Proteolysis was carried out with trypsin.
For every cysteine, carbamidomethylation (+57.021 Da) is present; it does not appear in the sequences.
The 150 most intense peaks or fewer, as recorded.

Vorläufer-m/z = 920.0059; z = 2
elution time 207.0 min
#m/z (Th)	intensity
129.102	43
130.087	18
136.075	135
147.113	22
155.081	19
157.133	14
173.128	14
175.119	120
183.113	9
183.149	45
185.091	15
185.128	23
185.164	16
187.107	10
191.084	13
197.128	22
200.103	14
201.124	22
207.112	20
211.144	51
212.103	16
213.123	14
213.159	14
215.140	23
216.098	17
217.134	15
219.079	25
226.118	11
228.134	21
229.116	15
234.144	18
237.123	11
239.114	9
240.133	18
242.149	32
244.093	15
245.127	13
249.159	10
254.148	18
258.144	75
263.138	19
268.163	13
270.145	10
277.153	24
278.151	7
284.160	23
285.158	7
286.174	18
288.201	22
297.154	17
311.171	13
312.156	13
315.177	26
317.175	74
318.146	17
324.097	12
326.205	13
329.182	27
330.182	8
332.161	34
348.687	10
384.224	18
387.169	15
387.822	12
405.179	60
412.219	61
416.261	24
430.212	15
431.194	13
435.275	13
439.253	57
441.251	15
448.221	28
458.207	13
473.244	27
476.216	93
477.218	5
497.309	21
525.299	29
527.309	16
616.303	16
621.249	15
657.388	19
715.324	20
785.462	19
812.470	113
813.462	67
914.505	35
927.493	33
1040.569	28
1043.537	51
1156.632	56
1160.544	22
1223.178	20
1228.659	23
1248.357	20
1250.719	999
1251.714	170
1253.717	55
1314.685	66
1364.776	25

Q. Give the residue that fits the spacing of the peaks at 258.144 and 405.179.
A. Between the peaks lies a gap of 147.035, matching methionine (M) with oxidation, for which the residue mass is 147.035.

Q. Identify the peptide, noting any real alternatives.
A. SGLM(ox)ALPLIDLTYIFR (firm)

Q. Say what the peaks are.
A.
  136.075 Imm-Y
  157.133 int. AL-CO
  175.119 y1
  183.149 int. LP-CO
  185.128 int. AL
  191.084 int. M(ox)A-CO
  197.128 int. LT-H2O
  201.124 int. ID-CO
  211.144 int. LP
  215.140 int. LT
  219.079 int. M(ox)A
  229.116 int. ID
  240.133 b3-H2O
  249.159 int. YI-CO
  258.144 b3
  277.153 int. YI
  318.146 int. GLM(ox)
  332.161 int. LM(ox)A
  387.169 b4-H2O
  405.179 b4
  412.219 b5-CH4SO
  435.275 y3
  439.253 int. PLID
  448.221 a5
  458.207 b5-H2O
  476.216 b5
  477.218 b5 iso1
  525.299 b6-CH4SO
  812.470 y6
  927.493 y7
  1040.569 y8
  1250.719 y10
  1251.714 y10 iso1